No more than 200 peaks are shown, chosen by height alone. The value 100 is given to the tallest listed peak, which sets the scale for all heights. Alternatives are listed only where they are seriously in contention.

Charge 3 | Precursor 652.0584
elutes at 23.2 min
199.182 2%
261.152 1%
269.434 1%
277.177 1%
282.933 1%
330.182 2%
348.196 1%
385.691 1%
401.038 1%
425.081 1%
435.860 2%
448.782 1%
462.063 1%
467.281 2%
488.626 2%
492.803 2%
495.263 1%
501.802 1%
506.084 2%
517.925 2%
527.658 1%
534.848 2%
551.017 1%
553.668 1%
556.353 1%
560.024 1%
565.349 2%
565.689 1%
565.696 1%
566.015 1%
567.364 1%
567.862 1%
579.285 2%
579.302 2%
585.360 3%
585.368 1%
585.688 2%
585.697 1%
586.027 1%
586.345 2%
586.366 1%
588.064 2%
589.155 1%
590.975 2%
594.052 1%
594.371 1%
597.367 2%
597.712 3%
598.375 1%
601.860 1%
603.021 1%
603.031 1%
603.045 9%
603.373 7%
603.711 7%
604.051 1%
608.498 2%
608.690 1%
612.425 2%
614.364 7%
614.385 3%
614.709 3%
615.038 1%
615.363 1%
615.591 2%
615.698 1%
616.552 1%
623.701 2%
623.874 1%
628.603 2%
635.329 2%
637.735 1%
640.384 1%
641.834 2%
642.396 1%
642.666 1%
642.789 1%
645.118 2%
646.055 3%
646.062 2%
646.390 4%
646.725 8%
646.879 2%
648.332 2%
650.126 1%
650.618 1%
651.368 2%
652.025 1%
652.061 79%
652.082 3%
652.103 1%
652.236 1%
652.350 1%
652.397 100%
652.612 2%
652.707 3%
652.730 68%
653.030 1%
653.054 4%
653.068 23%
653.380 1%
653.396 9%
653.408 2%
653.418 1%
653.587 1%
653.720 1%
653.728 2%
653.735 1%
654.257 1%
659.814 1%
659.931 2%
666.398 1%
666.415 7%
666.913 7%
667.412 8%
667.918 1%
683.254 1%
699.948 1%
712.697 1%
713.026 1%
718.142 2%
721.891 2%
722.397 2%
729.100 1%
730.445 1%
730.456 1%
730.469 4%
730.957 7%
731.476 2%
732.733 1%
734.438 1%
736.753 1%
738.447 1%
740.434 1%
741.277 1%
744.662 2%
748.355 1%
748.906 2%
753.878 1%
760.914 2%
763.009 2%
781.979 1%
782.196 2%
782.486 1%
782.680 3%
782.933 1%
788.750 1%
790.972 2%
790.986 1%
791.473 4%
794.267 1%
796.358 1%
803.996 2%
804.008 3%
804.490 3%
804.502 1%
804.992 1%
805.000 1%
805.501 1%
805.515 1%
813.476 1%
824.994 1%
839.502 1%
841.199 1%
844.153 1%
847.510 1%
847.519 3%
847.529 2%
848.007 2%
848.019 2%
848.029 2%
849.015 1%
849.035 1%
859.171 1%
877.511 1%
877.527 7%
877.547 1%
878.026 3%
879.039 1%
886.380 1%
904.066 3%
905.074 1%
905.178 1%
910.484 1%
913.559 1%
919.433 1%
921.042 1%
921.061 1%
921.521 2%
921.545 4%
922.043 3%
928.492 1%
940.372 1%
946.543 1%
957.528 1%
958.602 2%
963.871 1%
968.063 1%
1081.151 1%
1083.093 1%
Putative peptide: LSFFKPTPKRHKILLE (99%)
Modifications: none
Calculated mass: 1953.1564 Da
Protein: Kynureninase (Kynu, Q9CXF0)
Observed mass: 1953.153 Da
Identified fragments:
567.364 y9 2+
666.415 y11 2+
730.469 y12 2+
803.996 y13 2+
877.527 y14 2+
585.360 y14 3+
921.042 y15 2+
614.364 y15 3+
348.196 b3
495.263 b4
601.860 b10 2+
734.438 b12 2+
790.972 b13 2+
847.519 b14 2+
904.066 b15 2+
330.182 b3-H2O
781.979 b13-H2O 2+
646.055 prec-H2O 3+
652.061 prec 3+
567.862 y9 2+ M+1
585.697 y14 3+ M+1
586.027 y14 3+ M+2
586.366 y14 3+ M+3
646.390 prec-H2O 3+ M+1
646.725 prec-H2O 3+ M+2
666.913 y11 2+ M+1
667.412 y11 2+ M+2
667.918 y11 2+ M+3
782.486 b13-H2O 2+ M+1
804.502 y13 2+ M+1
805.000 y13 2+ M+2
805.501 y13 2+ M+3
848.019 b14 2+ M+1
878.026 y14 2+ M+1

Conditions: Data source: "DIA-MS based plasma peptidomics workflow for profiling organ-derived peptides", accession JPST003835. The sample derives from Mus musculus. The study builds a DIA-MS peptidomics workflow for mouse plasma, using organ-derived peptides to make empirical spectral libraries. Peptide extracts from plasma and eleven organs were acquired by DDA and DIA, used to build libraries, and then applied to plasma DIA data. Recorded for this sample: material: liver; extract: endogenous peptide extract. Data were acquired on peptides that had not been treated with a protease. The instrument was timsTOF HT.